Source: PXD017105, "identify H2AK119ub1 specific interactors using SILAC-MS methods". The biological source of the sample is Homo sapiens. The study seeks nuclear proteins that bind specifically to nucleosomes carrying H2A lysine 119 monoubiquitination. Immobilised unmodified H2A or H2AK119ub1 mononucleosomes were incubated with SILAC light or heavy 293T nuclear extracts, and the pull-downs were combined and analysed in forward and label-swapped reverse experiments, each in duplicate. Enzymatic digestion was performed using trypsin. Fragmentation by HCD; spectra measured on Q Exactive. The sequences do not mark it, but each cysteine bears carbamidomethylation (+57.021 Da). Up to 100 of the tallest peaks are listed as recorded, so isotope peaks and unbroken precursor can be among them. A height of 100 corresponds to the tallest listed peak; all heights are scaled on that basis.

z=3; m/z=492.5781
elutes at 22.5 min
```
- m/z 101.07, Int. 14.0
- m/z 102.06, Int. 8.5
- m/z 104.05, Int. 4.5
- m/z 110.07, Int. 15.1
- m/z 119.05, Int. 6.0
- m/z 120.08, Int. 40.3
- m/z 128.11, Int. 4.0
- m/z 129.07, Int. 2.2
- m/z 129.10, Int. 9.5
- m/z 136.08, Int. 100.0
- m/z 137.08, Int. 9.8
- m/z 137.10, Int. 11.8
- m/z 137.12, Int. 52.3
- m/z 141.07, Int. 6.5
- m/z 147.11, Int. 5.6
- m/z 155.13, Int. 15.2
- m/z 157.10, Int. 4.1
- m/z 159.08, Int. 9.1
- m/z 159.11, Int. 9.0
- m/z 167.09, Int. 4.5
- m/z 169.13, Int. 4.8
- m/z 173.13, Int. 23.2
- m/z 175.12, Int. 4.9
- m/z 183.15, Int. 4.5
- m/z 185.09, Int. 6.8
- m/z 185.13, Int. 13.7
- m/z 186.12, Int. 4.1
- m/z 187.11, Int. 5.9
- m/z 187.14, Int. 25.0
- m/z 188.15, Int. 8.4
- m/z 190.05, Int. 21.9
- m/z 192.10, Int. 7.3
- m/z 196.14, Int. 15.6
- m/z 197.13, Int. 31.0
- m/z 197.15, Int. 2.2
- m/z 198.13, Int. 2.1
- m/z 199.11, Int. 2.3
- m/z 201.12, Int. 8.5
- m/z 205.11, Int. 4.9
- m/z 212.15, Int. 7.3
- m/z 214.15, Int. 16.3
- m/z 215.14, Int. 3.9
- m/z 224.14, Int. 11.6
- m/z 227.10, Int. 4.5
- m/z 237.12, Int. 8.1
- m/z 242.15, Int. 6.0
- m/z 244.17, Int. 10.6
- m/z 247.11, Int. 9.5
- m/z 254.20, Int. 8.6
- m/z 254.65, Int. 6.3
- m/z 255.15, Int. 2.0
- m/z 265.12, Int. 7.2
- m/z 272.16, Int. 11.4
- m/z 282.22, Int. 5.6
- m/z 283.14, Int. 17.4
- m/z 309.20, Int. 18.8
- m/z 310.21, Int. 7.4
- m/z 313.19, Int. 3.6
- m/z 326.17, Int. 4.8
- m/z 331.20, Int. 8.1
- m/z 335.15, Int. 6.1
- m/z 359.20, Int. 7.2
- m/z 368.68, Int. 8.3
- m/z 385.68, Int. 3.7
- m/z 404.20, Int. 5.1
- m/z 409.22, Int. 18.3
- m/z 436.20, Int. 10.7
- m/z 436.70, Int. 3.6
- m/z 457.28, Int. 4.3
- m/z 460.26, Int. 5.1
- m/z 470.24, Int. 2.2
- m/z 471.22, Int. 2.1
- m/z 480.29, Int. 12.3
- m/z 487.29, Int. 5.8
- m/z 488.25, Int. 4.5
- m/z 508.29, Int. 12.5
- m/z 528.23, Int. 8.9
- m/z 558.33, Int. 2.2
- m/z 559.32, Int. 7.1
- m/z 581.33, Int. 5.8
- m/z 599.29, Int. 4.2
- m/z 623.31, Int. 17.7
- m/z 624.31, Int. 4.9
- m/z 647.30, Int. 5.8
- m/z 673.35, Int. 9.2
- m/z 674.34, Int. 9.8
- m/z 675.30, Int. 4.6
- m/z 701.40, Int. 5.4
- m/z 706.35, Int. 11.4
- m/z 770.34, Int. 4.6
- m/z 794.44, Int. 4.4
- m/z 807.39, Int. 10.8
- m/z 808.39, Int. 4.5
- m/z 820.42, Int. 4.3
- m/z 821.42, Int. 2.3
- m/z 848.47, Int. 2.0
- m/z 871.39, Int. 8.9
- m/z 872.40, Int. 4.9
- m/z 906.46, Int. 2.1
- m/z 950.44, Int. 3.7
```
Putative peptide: QLYTVTM[Oxidation]DVHSR[Label:13C(6)15N(4)], probability 99%
Modified residues: oxidation on M7 and a heavy SILAC label on R12; Chemical formula: C56[13C]6H100N14[15N]4O21S; Mass error: +0.7 ppm; Bond coverage: 8 of 11; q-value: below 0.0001; From protein: RNA cytidine acetyltransferase (NAT10, Q9H0A0); Location: 159-170; Taxon: Homo sapiens; Neutral mass: 1474.712 Da
Interpreted peaks: 101.07 a1, 104.05 imm(M), 110.07 imm(H), 136.08 imm(Y), 137.08 imm(Y) isotope, 185.13 y1, 205.11 y3^2+, 214.15 a2, 224.14 b2-H2O, 242.15 b2, 254.65 y4^2+, 255.15 y4^2+ isotope, 272.16 y2, 385.68 y6^2+, 404.20 y7-CH4SO^2+, 409.22 y3, 436.20 y7^2+, 436.70 y7^2+ isotope, 488.25 b4-H2O, 508.29 y4, 623.31 y5, 706.35 y6-CH4SO, 770.34 y6, 807.39 y7-CH4SO, 871.39 y7, 872.40 y7 isotope, 906.46 y8-CH4SO